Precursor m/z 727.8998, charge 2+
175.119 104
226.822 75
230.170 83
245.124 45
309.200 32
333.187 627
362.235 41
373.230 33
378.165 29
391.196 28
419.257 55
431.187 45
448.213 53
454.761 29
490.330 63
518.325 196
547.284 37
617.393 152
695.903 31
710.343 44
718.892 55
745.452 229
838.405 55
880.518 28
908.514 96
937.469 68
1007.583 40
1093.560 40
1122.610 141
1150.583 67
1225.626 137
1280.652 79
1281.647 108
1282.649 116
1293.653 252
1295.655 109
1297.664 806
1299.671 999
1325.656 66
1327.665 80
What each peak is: y_1 175.119 | y_2-17 245.124 | y_3 333.187 | b_1 362.235 | internal YVD 378.165 | internal VQY 391.196 | b_2 419.257 | y_4-17 431.187 | y_4 448.213 | a_3 490.330 | b_3 518.325 | y_5 547.284 | b_4 617.393 | y_6 710.343 | prec-18(2+) 718.892 | b_5 745.452 | y_7 838.405 | a_6 880.518 | b_6 908.514 | y_8 937.469 | b_7 1007.583 | y_10 1093.560 | b_8 1122.610
Plausible peptides:
1. (+304.21)-GGVVQYVDASR, 99%
Mods: a TMTpro tag on the N-terminus; Elemental formula: C57[13C]7H104N16[15N]2O20; Monoisotopic mass: 1453.7850 Da; Bonds covered: 9 of 10; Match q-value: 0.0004; Order taken from the database: A9-S10

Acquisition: Digested with trypsin. Data acquired on Orbitrap Fusion Lumos.